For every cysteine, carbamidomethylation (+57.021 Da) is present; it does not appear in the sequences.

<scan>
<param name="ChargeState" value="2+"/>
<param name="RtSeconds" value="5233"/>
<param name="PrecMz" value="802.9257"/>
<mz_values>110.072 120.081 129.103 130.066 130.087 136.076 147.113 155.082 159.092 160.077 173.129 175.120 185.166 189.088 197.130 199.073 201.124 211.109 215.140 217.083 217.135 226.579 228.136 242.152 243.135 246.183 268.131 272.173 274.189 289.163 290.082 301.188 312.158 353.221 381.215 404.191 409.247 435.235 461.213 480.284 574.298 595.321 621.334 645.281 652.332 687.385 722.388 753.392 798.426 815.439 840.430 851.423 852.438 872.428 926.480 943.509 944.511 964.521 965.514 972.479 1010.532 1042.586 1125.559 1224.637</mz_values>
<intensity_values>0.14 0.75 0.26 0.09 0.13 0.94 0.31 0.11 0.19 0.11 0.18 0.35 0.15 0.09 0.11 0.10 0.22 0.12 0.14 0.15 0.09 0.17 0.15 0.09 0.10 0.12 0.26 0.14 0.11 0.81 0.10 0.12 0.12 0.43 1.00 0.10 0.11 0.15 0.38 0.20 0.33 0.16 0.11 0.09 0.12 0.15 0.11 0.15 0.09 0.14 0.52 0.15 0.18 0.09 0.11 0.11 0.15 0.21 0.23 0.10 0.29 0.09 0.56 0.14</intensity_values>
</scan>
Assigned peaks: 147.113 y1 +K, 246.183 y2 +V, 409.247 y3 +Y, 595.321 y4 +W, 753.392 y6 +GT, 840.430 y7 +S, 1125.559 y10 +DGI, 1224.637 y11 +V, 211.109 b2 +IN(-nh3), 268.131 b3 +G, 381.215 b4 +L, 480.284 b5 +V, 652.332 b7 +DG, 852.438 b9 +IS, 1010.532 b11 +GT, 129.103 y1-H2O, 130.087 y1-NH3, 353.221 a4, 173.129 internal-IS-CO, 201.124 internal-IS, 136.076 imm. Y, 159.092 imm. W
Best match: IN(-nh3)GLVDGISGTWYVK, weak, 60%

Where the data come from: Source organism: Arabidopsis thaliana. The sample: strain: Col-0; genotype: wild type; treatment: 15N metabolic labelling. Proteins were subjected to digestion with trypsin. Fragmentation: HCD; instrument: Orbitrap Exploris 240.